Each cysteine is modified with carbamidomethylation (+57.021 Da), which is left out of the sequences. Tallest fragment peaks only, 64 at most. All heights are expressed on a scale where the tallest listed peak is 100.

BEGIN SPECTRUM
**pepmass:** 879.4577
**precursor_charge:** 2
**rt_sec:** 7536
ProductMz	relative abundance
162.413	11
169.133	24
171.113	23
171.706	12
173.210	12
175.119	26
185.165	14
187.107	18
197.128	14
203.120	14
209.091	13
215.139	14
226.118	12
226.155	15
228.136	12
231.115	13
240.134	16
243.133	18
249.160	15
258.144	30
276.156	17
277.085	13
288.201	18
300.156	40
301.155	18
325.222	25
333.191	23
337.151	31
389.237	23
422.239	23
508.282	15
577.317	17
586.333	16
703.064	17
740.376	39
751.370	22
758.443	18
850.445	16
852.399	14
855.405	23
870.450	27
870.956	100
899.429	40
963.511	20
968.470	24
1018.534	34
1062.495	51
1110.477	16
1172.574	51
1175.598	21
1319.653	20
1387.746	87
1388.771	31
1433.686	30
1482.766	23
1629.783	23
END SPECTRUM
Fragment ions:
- parent-NH3++, 870.956
- y(10)+, 1172.574
- y(6)+, 740.376
- b(9)+, 1018.534
- y(12)+, 1433.686
- y(2)-H2O+, 258.144
- parent-H2O++, 870.450
- b(3)+, 325.222
- b(4)-NH3+, 422.239
- y(7)+, 855.405
- b(13)+, 1482.766
- y(3)+, 389.237
- y(11)+, 1319.653
- y(5)+, 577.317
- y(2)+, 276.156
- b(5)+, 586.333
- b(2)+, 226.155
Peptide: KPVNFGFLDYSTLEK
ID confidence: 0.99
Modified residues: none | Elemental formula: C83H124N18O24 | Calculated monoisotopic mass: 1756.9036 Da | Precursor error: -1.6 ppm | Explained intensity: 38% | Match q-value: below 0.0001 | Protein match: Gluconokinase (aq_288, O66641) | Organism: Aquifex aeolicus | Observed mass: 1756.901 Da | Stretches of unproven order: K1-P2, G6-L8, S11-T12, E14-K15

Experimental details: The sample derives from Aquifex aeolicus. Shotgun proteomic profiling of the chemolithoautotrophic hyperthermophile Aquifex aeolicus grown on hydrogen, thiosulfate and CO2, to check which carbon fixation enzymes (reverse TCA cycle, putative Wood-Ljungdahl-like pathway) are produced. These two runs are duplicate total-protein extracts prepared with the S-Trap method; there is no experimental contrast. Conditions of this sample: strain: VF5; material: cells; medium: SME mineral medium with thiosulfate under H2/CO2; time: late exponential phase; extract: total protein extract (5% SDS), S-Trap digestion. The proteins were cleaved with trypsin. Note that the data were acquired on Q Exactive with HCD fragmentation.